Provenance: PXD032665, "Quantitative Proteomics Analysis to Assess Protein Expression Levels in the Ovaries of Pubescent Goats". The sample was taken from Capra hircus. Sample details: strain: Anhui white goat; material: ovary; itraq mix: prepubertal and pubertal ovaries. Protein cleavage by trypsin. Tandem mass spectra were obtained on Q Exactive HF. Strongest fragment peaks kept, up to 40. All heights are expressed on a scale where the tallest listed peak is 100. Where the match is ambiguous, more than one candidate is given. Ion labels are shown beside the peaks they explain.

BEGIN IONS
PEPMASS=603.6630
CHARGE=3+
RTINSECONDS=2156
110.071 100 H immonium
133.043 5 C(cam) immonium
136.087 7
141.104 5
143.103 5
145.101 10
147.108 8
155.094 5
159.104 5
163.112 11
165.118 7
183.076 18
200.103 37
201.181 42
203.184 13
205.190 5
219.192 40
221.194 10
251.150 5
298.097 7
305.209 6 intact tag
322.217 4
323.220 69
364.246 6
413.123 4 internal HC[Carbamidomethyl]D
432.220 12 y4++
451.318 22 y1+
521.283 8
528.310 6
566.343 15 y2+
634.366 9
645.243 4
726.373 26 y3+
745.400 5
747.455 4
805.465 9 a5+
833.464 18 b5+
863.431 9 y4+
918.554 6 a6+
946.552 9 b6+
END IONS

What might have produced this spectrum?
[iTRAQ8plex]-AQLSELHC[Carbamidomethyl]DK[iTRAQ8plex], secure

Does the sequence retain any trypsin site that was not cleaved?
No missed sites.